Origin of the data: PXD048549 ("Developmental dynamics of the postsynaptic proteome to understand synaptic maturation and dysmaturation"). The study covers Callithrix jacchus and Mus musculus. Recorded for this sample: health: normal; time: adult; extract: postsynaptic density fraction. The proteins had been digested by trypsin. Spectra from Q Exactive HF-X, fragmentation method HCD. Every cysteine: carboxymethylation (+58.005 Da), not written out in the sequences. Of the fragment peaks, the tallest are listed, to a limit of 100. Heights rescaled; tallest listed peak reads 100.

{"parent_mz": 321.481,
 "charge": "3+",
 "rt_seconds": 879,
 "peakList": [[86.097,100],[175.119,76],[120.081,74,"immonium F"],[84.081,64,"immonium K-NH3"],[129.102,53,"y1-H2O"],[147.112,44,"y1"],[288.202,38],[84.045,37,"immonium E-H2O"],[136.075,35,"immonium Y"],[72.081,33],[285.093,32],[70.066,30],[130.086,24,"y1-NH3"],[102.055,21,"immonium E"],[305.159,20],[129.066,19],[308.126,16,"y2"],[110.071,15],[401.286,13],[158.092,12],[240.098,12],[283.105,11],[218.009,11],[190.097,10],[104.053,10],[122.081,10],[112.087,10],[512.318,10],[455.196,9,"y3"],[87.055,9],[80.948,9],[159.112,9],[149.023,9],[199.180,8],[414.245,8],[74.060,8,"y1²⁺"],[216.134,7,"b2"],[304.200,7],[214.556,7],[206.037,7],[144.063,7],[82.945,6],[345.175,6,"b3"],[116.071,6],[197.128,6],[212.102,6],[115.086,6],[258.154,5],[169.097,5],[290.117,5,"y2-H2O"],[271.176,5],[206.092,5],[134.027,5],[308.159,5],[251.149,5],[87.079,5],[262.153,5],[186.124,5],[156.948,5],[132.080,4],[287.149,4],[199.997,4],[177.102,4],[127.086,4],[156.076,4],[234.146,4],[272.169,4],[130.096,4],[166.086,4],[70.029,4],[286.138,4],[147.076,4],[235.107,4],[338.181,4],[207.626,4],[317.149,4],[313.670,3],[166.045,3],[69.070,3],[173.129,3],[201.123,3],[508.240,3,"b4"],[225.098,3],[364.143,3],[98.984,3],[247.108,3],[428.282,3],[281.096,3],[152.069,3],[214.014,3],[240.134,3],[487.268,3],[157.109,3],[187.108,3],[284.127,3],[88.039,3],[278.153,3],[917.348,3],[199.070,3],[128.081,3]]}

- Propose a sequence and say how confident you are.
  SKEYFCK, 95%

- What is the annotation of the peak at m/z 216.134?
  Ion b2 is the peak at m/z 216.134: the first 2 residues (SK), charge 1+.

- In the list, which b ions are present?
  b2, b3 and b4.

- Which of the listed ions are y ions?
  y1, y2 and y3.

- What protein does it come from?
  Peroxiredoxin-1 (PRDX1, F7IHK8, Callithrix jacchus), residues 191 to 197.